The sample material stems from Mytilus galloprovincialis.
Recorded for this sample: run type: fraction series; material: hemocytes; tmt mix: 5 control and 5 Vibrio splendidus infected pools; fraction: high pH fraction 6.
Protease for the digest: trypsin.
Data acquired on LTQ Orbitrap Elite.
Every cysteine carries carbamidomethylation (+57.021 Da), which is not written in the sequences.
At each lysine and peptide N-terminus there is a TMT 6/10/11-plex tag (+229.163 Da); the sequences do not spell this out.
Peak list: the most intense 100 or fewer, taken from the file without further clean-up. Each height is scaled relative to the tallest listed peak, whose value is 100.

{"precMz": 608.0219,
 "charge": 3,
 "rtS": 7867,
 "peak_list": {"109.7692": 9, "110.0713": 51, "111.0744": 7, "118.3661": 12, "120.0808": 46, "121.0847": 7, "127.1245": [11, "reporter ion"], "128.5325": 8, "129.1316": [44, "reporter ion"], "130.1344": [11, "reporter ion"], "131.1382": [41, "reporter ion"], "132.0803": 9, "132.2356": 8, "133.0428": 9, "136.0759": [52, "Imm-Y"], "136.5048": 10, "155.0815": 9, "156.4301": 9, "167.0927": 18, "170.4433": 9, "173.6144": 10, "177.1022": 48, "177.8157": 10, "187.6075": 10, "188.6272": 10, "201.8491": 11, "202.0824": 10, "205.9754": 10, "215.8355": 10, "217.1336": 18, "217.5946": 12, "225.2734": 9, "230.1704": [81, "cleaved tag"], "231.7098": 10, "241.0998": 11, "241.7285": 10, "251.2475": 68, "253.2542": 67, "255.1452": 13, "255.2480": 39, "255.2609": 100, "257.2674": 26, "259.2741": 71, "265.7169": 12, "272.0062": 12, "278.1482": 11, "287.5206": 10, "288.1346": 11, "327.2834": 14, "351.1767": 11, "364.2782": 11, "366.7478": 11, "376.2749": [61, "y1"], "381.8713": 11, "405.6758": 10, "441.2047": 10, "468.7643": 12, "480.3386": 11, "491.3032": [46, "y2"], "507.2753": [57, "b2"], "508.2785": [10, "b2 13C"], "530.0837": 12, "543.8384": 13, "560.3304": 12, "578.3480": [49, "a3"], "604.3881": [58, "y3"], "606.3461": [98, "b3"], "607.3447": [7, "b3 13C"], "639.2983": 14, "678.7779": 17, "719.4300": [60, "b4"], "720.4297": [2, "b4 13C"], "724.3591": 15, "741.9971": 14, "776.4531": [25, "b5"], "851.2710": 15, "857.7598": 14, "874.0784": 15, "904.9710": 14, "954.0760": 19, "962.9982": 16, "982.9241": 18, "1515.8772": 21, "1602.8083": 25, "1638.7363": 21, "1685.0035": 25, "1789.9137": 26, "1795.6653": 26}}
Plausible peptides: {"YNVLGTNNIIDK": "near certain"}
Modifications: only the fixed ones
Calculated monoisotopic mass: 1821.0402 Da
Precursor mass error: +2.0 ppm
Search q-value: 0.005
Organism: Mytilus galloprovincialis
Observed mass: 1821.044 Da